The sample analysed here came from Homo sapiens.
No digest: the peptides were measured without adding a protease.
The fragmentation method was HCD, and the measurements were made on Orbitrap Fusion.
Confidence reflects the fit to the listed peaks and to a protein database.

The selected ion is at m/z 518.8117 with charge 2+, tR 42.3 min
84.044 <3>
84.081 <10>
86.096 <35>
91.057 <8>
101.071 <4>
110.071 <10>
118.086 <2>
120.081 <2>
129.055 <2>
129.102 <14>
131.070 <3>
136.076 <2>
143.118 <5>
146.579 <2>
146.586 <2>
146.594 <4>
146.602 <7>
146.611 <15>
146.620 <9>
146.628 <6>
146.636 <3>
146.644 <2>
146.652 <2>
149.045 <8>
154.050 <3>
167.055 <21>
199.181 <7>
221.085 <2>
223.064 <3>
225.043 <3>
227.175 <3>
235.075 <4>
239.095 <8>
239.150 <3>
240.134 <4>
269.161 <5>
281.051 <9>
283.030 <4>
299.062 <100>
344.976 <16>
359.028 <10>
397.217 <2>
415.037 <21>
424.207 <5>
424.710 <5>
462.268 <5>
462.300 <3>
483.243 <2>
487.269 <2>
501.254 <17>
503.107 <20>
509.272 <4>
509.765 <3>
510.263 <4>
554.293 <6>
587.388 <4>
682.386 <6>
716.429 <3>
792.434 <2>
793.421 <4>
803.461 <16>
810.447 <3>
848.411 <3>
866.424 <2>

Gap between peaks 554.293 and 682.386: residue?
A residue mass of 128.095, that of lysine (K), matches the observed gap of 128.093.

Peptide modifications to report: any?
Negative.

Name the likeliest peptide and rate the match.
1. ILQKGLDHL (99%)

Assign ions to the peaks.
Imm-Q-NH3 = 84.04, Imm-K-NH3 = 84.08, Imm-L/I = 86.10, Imm-Q = 101.07, Imm-H = 110.07, a(2) = 199.18, b(2) = 227.18, y(4)-H2O++ = 240.13, y(2) = 269.16, y(7)-NH3++ = 397.22, y(8)++ = 462.27, y(5) = 554.29, y(6) = 682.39, y(7)-H2O = 792.43, y(7)-NH3 = 793.42, y(7) = 810.45

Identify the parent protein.
Cullin-4A (CUL4A, Q13619), residues 302 to 310.

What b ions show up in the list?
b2.

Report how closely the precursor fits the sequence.
Compared with the calculated m/z (518.8111), the error amounts to +1.1 ppm.

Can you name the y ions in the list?
y2, y5, y6, y7 and y8.